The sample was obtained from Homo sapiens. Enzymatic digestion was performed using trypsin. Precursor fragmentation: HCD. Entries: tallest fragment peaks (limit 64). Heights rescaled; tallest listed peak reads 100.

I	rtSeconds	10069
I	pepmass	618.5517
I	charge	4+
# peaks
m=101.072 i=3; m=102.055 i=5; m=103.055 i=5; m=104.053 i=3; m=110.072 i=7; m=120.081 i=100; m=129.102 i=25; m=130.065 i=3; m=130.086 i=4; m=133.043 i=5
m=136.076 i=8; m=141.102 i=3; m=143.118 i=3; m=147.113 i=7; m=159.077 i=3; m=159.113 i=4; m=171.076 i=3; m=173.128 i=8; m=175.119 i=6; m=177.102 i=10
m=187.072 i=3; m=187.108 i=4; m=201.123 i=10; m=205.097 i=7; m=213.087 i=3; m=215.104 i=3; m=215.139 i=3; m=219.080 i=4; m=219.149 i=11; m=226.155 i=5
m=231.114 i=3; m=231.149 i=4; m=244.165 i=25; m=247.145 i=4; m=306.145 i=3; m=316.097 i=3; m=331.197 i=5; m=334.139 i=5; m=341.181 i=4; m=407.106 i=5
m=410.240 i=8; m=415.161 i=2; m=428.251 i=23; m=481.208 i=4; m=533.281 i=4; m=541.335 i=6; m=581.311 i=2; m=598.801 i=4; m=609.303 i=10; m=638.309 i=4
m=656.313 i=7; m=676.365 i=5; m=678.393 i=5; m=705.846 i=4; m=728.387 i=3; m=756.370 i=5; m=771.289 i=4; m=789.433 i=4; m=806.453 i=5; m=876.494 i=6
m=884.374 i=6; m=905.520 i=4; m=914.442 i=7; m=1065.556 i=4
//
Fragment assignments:
ion	m/z
y1	147.113
y2	244.165
y3	331.197
y4	428.251
y5	541.335
y6	678.393
y7	806.453
y8	905.520
y9	1065.556
y9 2+	533.281
y10 2+	598.801
y11 2+	656.313
y12 2+	705.846
b5	609.303
b6	756.370
b8	914.442
b11 2+	638.309
y1-H2O	129.102
y1-NH3	130.086
y2-H2O	226.155
y4-H2O	410.240
y7-NH3	789.433
a5	581.311
int TG	159.077
int FG-CO	177.102
int GE	187.072
int VD-CO	187.108
int FG	205.097
int VD	215.104
int FV-CO	219.149
int FV	247.145
int FTG	306.145
int FGE	334.139
int DMC[Carbamidomethyl]	407.106
int FFGE	481.208
imm(Q)	101.072
imm(E)	102.055
imm(M)	104.053
imm(H)	110.072
imm(F)	120.081
imm(C(cam))	133.043
Proposed peptides:
1. KFFGEFTGFVDMC[Carbamidomethyl]VQHIPSPK	near certain, 99%
Molecular formula: C115H167N27O30S2; Intensity explained: 78%; Bonds covered: 15 of 20; Protein match: 116 kDa U5 small nuclear ribonucleoprotein component (EFTUD2, Q15029); Location: 422-442; Species: Homo sapiens